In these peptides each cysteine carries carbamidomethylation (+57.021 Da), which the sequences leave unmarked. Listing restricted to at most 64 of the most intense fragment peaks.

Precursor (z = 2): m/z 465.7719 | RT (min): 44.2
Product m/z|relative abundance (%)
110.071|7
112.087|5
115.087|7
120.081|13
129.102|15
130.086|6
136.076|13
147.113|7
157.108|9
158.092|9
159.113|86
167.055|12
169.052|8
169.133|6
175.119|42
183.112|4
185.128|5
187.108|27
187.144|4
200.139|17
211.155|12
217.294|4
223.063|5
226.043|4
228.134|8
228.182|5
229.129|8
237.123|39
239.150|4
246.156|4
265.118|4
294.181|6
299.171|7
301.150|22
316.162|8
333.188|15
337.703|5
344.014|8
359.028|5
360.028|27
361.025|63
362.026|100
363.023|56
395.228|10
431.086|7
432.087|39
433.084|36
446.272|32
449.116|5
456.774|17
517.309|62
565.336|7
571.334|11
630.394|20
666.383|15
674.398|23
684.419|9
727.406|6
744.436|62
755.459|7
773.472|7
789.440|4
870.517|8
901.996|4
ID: SVNLAISAR
Reliability: 0.99
Mods: none
Theoretical neutral mass: 929.5294 Da
Precursor error: -0.2 ppm
Matched intensity: 38%
Cleavages seen: 7 of 8
From protein: Kynurenine 3-monooxygenase (BNA4, A0A0F7SVL4)
Species: Phaffia rhodozyma
Precursor neutral mass: 929.529 Da
Identified fragments:
y1	175.119
y2	246.156
y3	333.188
y4	446.272
y5	517.309
y6	630.394
y7	744.436
b2	187.108
b3	301.150
y1-18	157.108
y1-17	158.092
y2-17	229.129
y3-17	316.162
y7-17	727.406
a2	159.113
int(NLA)	299.171
R-17 immonium	112.087

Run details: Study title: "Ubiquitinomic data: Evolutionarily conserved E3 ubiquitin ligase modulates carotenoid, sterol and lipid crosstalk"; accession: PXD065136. In terms of species, the sample is from Phaffia rhodozyma. Experimental condition: strain: CBS 6938; genotype: wild type; material: cells; time: 12 h culture; extract: K-ε-GG ubiquitin remnant peptide enrichment. The digest was prepared with trypsin. The instrument was Q Exactive HF-X, and the fragmentation method was HCD.